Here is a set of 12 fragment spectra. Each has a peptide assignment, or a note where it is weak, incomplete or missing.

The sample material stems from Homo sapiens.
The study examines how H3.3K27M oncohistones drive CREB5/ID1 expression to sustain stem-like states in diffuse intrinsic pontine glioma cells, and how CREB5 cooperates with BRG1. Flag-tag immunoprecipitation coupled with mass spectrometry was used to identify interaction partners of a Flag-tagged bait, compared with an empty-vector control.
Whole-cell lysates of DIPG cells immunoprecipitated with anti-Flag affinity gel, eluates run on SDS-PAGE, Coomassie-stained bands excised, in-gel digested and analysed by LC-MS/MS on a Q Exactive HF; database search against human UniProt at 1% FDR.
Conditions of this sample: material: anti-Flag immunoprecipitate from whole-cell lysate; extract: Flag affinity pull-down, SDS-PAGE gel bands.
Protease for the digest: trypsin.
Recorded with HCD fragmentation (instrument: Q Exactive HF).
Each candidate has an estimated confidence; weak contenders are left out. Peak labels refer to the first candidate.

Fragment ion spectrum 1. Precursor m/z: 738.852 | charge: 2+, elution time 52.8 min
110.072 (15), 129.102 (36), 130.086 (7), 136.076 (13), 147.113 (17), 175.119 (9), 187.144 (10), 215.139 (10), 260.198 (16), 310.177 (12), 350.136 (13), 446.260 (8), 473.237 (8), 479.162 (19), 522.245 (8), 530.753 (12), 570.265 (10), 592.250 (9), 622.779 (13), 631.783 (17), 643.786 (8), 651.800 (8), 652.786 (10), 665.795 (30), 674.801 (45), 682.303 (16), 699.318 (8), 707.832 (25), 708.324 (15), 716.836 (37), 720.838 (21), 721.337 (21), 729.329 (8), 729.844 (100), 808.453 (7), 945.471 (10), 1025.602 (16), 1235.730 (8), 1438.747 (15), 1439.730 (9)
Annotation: nothing assigned
Likeliest peptide: no reliable match
Neutral mass: 1475.689 Da

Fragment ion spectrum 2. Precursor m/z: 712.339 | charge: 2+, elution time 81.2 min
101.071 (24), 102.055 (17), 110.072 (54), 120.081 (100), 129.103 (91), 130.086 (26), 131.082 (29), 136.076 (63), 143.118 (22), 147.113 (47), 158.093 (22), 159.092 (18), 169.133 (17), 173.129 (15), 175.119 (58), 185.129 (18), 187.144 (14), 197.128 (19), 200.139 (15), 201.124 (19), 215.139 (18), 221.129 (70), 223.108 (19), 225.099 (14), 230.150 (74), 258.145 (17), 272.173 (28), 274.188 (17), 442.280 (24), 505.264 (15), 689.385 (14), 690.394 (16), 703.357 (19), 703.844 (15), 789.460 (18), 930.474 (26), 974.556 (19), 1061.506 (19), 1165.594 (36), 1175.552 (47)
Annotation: 102.055 imm(E), 120.081 imm(F), 136.076 imm(Y), 158.093 y1-NH3, 175.119 y1, 221.129 a2, 272.173 y2, 442.280 y4, 930.474 y8, 1061.506 y9, 1175.552 y10
Likeliest peptide: TFNMD(-18.01)EYVGLPR (favoured, 65%); TFNMDE(-18.01)YVGLPR (outside chance, 25%)
Neutral mass: 1422.663 Da

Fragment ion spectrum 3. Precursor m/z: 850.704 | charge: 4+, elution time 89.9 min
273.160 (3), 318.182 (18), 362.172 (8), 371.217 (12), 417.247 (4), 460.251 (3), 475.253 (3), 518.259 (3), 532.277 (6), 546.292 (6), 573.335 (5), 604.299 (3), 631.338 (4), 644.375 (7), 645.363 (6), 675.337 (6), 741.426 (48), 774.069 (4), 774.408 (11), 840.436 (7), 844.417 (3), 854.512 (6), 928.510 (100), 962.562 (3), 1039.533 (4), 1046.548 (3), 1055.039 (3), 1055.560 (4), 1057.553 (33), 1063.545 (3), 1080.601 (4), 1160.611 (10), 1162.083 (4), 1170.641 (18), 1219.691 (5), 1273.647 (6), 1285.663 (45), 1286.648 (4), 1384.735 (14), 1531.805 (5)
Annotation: nothing assigned
Likeliest peptide: no reliable match
Neutral mass: 3398.787 Da

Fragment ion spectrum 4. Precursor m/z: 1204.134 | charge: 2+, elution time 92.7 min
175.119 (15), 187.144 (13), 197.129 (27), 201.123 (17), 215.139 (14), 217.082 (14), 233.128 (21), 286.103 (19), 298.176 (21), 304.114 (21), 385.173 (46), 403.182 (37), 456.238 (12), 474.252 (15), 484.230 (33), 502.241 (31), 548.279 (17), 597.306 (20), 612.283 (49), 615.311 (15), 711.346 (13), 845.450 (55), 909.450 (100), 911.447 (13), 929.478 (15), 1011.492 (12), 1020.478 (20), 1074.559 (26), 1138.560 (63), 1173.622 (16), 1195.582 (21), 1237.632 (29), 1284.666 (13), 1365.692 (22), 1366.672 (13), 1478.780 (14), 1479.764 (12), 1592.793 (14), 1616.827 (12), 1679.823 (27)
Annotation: 201.123 internal-SL, 298.176 internal-PTV, 597.306 b6-H2O, 612.283 y5, 615.311 b6, 711.346 y6, 845.450 y8-CH4SO, 909.450 y8, 911.447 b9-H2O, 929.478 b9, 1020.478 y9-NH3, 1074.559 y10-CH4SO, 1138.560 y10, 1237.632 y11, 1365.692 y12, 1478.780 y13, 1592.793 y14, 1679.823 y15
Likeliest peptide: LLD(-18.01)FGSLSNLQVTQPTVGM(+15.99)NFK (outside chance, 25%); LLDFGS(-18.01)LSNLQVTQPTVGM(+15.99)NFK (outside chance, 10%)
Neutral mass: 2406.253 Da

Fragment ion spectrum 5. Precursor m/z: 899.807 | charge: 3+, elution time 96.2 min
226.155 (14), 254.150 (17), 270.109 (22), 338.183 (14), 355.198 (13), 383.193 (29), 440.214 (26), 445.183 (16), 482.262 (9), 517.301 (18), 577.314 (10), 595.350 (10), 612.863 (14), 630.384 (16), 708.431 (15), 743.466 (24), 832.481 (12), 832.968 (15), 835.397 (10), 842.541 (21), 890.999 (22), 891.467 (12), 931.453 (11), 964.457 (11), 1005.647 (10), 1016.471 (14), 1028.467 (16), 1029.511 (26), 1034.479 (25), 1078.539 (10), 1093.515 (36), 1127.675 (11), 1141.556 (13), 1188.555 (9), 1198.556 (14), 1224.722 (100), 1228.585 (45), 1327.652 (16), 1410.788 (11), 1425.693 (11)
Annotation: nothing assigned
Likeliest peptide: unknown
Neutral mass: 2696.399 Da

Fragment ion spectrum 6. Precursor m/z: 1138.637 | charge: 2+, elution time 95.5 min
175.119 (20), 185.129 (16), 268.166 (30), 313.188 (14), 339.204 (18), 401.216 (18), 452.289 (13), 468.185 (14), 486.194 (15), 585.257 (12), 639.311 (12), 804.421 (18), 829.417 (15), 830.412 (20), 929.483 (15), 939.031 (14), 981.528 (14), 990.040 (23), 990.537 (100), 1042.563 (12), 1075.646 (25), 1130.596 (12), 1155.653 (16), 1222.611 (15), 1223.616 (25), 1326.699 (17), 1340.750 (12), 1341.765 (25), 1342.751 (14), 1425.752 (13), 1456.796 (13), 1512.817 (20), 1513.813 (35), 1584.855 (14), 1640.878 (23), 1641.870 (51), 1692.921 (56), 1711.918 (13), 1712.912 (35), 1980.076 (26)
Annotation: 175.119 y1, 185.129 b2, 268.166 internal-IPG, 313.188 internal-LAGA, 339.204 internal-AIPG, 401.216 y3, 452.289 b5, 830.412 y7, 929.483 y8, 981.528 y20-NH3^2, 990.040 y20^2, 1042.563 y9, 1155.653 y10, 1341.765 y12, 1512.817 y14, 1513.813 y14 isotope, 1640.878 y16, 1711.918 y17
Likeliest peptide: IAIPGLAGAGNSVLLVSN(+0.98)LNPER (uncertain, 55%); IAIPGLAGAGNSVLLVSNLN(+0.98)PER (uncertain, 40%)
Organism: Homo sapiens | Neutral mass: 2275.259 Da

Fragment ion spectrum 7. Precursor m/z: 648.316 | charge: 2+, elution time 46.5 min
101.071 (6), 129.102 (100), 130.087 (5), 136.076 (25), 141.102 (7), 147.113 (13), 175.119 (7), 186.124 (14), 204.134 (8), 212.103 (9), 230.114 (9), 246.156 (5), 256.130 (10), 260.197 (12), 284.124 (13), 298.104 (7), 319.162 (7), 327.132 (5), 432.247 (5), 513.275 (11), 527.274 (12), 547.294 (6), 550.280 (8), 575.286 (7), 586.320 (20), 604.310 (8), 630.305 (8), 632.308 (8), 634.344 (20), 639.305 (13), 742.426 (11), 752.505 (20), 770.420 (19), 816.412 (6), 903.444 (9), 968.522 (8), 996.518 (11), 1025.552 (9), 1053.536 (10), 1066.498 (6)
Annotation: 101.071 a1, 129.102 y1-H2O, 130.087 y1-NH3, 136.076 imm(Y), 147.113 y1, 212.103 b2-H2O, 230.114 b2, 260.197 y2, 327.132 internal-PNN(+0.98), 586.320 y5, 639.305 prec-H2O^2, 816.412 y7, 903.444 y8, 1066.498 y9
Likeliest peptide: QTYSTEPNN(+0.98)LK (favoured, 70%); QTYSTEPN(+0.98)NLK (outside chance, 30%)
Organism: Homo sapiens | Neutral mass: 1294.617 Da

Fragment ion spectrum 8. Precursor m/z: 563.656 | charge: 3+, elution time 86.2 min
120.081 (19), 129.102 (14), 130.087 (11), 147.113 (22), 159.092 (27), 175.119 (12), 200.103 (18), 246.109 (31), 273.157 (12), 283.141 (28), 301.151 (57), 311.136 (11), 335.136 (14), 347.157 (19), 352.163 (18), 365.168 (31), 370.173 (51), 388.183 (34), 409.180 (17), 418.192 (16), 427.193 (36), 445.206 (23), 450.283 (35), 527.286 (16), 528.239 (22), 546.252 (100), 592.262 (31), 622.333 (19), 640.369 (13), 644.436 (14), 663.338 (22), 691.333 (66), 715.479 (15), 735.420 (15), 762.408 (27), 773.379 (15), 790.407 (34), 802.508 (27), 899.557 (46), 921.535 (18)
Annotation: 129.102 y1-H2O, 130.087 y1-NH3, 147.113 y1, 200.103 b2, 246.109 internal-SAS, 311.136 b3-NH3, 450.283 y9^2, 527.286 internal-PSASAL, 592.262 b5, 644.436 y6, 691.333 b6, 715.479 y7, 762.408 a7, 773.379 b7-NH3, 790.407 b7, 802.508 y8, 899.557 y9
Likeliest peptide: QAQIEVVPSASALIIK with a sodium ion in place of a proton (+21.982 Da); the site is not settled (probable, 90%)
Organism: Homo sapiens | Neutral mass: 1687.946 Da

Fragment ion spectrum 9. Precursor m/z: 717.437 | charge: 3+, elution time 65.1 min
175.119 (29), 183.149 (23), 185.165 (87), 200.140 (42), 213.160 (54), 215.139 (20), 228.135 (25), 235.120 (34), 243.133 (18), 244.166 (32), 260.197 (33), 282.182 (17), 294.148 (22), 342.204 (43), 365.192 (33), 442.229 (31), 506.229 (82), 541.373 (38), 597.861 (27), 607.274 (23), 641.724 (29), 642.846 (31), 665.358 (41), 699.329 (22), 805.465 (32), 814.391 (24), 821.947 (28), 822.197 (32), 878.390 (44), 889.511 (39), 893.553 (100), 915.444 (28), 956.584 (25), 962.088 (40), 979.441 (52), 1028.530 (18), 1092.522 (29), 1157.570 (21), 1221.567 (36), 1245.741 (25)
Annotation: nothing assigned
Likeliest peptide: unassigned
Neutral mass: 2149.289 Da

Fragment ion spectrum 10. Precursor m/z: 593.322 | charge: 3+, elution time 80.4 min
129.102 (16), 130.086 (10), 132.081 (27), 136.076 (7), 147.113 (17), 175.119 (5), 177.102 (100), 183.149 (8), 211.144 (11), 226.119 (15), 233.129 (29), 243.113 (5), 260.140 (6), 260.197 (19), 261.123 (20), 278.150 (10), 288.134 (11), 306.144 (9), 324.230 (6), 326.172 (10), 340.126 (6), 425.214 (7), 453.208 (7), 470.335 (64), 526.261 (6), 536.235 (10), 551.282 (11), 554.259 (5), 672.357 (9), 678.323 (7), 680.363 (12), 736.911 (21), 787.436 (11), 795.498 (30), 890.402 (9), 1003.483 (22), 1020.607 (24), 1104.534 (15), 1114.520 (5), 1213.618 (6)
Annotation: 129.102 y1-H2O, 130.086 y1-NH3, 147.113 y1, 177.102 a1, 183.149 internal-PI-CO, 211.144 internal-PI, 226.119 internal-PQ, 260.197 y2, 278.150 a2, 288.134 b2-H2O, 306.144 b2, 324.230 internal-PLL, 326.172 internal-PID, 340.126 internal-SDH, 453.208 internal-ISDH, 470.335 y4, 551.282 internal-PQPID, 680.363 y12^2, 736.911 y13^2, 787.436 y14^2, 795.498 y7, 1020.607 y9
Likeliest peptide: (+57.02)-FTISDHPQPIDPLLK (probable, 85%)
Calculated mass: 1776.9410 Da | Cleavages seen: 8 of 14 | Organism: Homo sapiens | Neutral mass: 1776.944 Da | Residues whose order the peaks leave open: S4-H6, P7-Q8, P9-D11, P12-L13

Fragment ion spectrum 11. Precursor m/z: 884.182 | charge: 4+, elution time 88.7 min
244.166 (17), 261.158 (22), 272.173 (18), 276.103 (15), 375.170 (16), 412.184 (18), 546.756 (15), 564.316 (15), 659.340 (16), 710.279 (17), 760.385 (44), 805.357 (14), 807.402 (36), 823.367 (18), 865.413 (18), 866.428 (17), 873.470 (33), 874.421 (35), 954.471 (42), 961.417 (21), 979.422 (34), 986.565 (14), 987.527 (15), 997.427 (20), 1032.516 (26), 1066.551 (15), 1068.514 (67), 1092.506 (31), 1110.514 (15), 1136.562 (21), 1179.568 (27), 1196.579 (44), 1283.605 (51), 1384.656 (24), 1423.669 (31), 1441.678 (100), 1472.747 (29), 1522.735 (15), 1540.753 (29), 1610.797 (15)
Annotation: 244.166 y2, 261.158 b2, 659.340 y6, 760.385 y7, 866.428 y16-NH3^2, 873.470 y8, 986.565 y9, 1472.747 y14, 1610.797 b14
Likeliest peptide: IFTSLEPEHDLNDVC(+71.04)LYPNSGMLLTANETPK via the M+1 peak (probable, 85%); IFTSLEPEHDLN(+0.98)DVC(+71.04)LYPNSGMLLTANETPK (outside chance, 5%)
Calculated mass: 3531.6902 Da | Cleavages seen: 8 of 30 | Organism: Homo sapiens | Neutral mass: 3532.699 Da (M+1 peak) | Residues whose order the peaks leave open: I1-F2, T3-V14, C15-Y17, P18-M22, A26-T29, P30-K31

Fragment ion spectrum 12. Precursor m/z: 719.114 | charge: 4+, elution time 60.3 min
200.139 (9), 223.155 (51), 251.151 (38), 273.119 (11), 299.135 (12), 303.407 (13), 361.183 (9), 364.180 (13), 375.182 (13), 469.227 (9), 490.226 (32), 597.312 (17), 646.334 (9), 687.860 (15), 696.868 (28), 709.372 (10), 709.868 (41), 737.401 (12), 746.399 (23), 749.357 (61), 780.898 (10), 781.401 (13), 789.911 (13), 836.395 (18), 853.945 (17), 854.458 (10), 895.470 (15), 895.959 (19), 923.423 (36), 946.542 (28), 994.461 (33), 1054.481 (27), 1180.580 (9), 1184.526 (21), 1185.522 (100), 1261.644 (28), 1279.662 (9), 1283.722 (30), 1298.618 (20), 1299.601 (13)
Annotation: 375.182 y6^2, 687.860 b13-H2O^2, 696.868 b13^2, 737.401 b14-H2O^2, 746.399 b14^2, 749.357 y6, 781.401 b15-NH3^2, 789.911 b15^2, 836.395 y7, 853.945 b16^2, 895.470 b17-H2O^2, 895.959 b17-NH3^2, 923.423 y8, 994.461 y9
Likeliest peptide: KNQTALDALHAQTVSQTAASSPQDAYR via the M+1 peak (probable, 90%)
Calculated mass: 2871.4111 Da | Cleavages seen: 8 of 26 | Organism: Homo sapiens | Neutral mass: 2872.427 Da (M+1 peak) | Residues whose order the peaks leave open: K1-T13, T17-A18, P22-R27